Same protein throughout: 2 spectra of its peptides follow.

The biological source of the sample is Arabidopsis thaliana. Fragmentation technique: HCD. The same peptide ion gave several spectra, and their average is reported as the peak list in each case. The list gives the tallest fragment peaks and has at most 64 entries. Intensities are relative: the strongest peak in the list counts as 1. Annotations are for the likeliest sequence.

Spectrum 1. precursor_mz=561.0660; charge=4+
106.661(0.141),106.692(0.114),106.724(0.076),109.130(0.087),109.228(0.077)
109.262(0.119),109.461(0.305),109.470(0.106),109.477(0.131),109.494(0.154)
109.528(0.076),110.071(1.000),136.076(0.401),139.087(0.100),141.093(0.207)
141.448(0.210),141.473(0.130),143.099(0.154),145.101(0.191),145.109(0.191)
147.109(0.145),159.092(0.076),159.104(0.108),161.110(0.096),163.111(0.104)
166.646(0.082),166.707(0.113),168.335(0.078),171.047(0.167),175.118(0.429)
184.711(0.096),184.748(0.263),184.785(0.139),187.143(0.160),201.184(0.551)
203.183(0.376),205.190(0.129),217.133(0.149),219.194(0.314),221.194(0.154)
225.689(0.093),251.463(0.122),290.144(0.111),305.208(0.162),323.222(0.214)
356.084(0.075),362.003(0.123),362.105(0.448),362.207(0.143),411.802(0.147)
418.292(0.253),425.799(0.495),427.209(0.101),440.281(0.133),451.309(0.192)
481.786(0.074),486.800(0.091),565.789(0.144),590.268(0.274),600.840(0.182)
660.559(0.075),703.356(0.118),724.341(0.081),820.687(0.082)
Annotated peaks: 110.071 (H immonium), 136.076 (Y immonium), 175.118 (y1), 290.144 (y2), 305.208 (intact tag), 418.292 (b1), 425.799 (b2 2+), 427.209 (y3), 590.268 (y4), 703.356 (y5)
Rank 1: (itraq8)-LK(itraq8)PFGC(cam)NLLYHDR
Confidence in the match: near certain

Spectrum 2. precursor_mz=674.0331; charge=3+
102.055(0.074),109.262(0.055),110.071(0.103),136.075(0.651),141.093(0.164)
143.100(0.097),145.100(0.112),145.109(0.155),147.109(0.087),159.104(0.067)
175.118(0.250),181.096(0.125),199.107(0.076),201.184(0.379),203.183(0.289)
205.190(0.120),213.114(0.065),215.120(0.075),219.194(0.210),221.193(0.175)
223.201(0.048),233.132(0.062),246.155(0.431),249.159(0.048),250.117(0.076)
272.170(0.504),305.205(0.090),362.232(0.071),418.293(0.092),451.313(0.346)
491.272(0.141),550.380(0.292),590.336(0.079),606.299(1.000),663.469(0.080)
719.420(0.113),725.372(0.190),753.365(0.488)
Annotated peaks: 102.055 (E immonium), 136.075 (Y immonium), 181.096 (internal PT-H2O), 199.107 (internal PT), 305.205 (intact tag), 362.232 (b1), 451.313 (y1), 491.272 (b2), 550.380 (y2), 606.299 (b3), 663.469 (y3), 725.372 (a4), 753.365 (b4)
Rank 1: (itraq8)-GEDFPTENYIVK(itraq8)
Confidence in the match: near certain

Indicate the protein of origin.
Formate dehydrogenase, chloroplastic/mitochondrial (FDH1, Q9S7E4).

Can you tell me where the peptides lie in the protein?
LKPFGCNLLYHDR (216-228), GEDFPTENYIVK (364-375).

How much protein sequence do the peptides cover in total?
The peptides include 25 of the 384 residues of the protein (7%).